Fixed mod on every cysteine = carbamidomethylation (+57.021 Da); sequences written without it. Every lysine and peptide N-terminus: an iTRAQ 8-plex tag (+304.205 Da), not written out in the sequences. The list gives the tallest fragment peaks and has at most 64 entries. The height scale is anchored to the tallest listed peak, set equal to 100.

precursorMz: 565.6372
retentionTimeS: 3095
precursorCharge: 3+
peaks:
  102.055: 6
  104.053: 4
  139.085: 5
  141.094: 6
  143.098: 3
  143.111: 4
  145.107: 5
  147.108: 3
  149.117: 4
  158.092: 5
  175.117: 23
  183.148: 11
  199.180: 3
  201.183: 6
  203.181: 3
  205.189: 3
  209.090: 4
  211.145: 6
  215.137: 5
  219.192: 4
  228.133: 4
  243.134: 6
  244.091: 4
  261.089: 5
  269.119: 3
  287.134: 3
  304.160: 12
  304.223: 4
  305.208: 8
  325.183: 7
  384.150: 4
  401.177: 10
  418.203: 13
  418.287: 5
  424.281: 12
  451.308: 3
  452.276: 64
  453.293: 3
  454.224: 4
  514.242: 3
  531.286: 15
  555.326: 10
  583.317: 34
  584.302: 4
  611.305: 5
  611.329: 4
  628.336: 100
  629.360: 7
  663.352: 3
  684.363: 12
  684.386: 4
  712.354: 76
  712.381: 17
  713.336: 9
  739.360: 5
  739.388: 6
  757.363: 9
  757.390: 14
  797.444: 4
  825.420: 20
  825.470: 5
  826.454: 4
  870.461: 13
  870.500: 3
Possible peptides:
* FMELLEPLNER (99%)
Chemical formula: C69[13C]7H123N18[15N]O22S
Calculated monoisotopic mass: 1693.9016 Da
Mass error: -7.0 ppm
Intensity explained: 71%
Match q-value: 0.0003
From protein: Spectrin beta chain (SPTBN1, A0ABI7VQT8)
Precursor neutral mass: 1693.890 Da
Ions assigned: 175.117 is y1 +R; 304.160 is y2 +E; 418.203 is y3 +N; 531.286 is y4 +L; 628.336 is y5 +P; 757.390 is y6 +E; 870.461 is y7 +L; 452.276 is b1 +F; 583.317 is b2 +M; 712.354 is b3 +E; 158.092 is y1-NH3; 287.134 is y2-NH3; 401.177 is y3-NH3; 611.305 is y5-NH3; 739.360 is y6-H2O; 424.281 is a1; 555.326 is a2; 684.363 is a3; 215.137 is int EL-CO; 228.133 is int LN; 243.134 is int EL; 244.091 is int NE; 261.089 is int ME; 325.183 is int PLN; 454.224 is int EPLN; 102.055 is immonium E; 104.053 is immonium M; 305.208 is whole tag

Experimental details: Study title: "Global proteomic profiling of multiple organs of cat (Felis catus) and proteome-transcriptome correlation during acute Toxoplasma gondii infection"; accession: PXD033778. The sample under study is from Felis catus. Proteins were proteolysed with trypsin. The mass spectrometer used for acquisition was TripleTOF 5600.